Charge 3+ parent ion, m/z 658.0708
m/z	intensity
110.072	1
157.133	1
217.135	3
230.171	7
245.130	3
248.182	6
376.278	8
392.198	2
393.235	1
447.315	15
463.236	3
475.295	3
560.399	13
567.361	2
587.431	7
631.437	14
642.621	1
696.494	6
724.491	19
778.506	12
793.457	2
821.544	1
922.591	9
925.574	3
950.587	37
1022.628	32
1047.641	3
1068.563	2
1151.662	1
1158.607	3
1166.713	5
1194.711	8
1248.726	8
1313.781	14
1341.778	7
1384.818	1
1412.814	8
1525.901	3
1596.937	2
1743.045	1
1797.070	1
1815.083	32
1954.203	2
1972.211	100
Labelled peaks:
- 1972.211: p
- 950.587: b4
- 1022.628: y7
- 724.491: b2
- 447.315: y2
- 631.437: y4
- 1313.781: a7
- 560.399: y3
- 778.506: y5
- 922.591: a4
- 1412.814: b8
- 1248.726: y9
- 376.278: y1
- 1194.711: b6
- 587.431: b1
- 230.171: cleaved tag
- 1341.778: b7
- 696.494: a2
- 1166.713: a6
- 925.574: y6
- 1525.901: b9
- 245.130: internal-PF
- 1047.641: b5
- 463.236: internal-PFFA
- 217.135: internal-PF-CO
- 392.198: internal-PFF
- 1596.937: b10
- 1384.818: a8
- 821.544: b3
- 1151.662: y8
- 110.072: immonium H
Best candidate: [TMT6plex]-K[TMT6plex]HPEPFFALAK[TMT6plex] (99%)
Calculated mass: 1971.1914 Da
Precursor error: -0.4 ppm
Matched intensity: 86%
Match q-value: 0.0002
Stretches of unproven order: none

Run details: The sample was obtained from Mus musculus. Sample details: material: brain myelin; mixed conditions: wild type and FA2H knockout at 6, 13 and 17 months. Peptides were generated by digestion with trypsin. The measurements were made on LTQ Orbitrap Velos. Fragment peaks have been charge-reduced to 1+ wherever their charge could be determined.